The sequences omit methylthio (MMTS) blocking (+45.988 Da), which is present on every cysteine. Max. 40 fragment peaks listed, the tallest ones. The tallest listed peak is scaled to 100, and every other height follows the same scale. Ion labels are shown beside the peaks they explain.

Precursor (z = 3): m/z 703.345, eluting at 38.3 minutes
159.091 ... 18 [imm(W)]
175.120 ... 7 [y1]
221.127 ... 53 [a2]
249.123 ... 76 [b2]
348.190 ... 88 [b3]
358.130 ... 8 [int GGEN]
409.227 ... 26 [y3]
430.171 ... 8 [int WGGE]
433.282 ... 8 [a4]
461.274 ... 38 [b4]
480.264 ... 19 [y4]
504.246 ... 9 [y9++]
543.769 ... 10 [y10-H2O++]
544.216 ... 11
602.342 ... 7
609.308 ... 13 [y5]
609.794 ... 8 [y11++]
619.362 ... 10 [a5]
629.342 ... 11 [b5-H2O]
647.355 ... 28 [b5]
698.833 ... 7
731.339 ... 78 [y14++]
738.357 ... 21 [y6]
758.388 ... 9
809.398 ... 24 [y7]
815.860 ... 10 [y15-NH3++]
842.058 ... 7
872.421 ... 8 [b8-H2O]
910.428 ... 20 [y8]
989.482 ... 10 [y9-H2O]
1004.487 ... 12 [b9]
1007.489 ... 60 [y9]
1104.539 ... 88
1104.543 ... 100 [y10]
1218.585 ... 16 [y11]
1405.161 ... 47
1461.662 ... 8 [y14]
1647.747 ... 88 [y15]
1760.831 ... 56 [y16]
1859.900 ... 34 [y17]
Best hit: TFVLWGGENPPTAEEAPHR - secure
Mods: none
Formula: C95H138N26O29
Calculated mass: 2107.0123 Da
Matched intensity: 85%
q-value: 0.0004
Stretches of unproven order: T1-F2, G6-E8, P17-H18

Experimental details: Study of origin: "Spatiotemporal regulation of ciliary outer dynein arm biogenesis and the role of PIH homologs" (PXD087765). The biological source of the sample is Trypanosoma brucei. The study examines how PIH proteins, acting as cytoplasmic assembly factors, contribute to outer dynein arm assembly in Trypanosoma brucei. Proximity labelling (BioID) of four PIH proteins was performed, and cytosolic outer dynein arm complexes were pulled down via YFP-tagged intermediate chain IC1 from wild-type and PIH1D1 RNAi-depleted cells (72 h induction) to identify interactors. Experimental condition: genotype: PIH1D1 RNAi knockdown. The proteins had been digested by trypsin. MS used: TripleTOF 5600.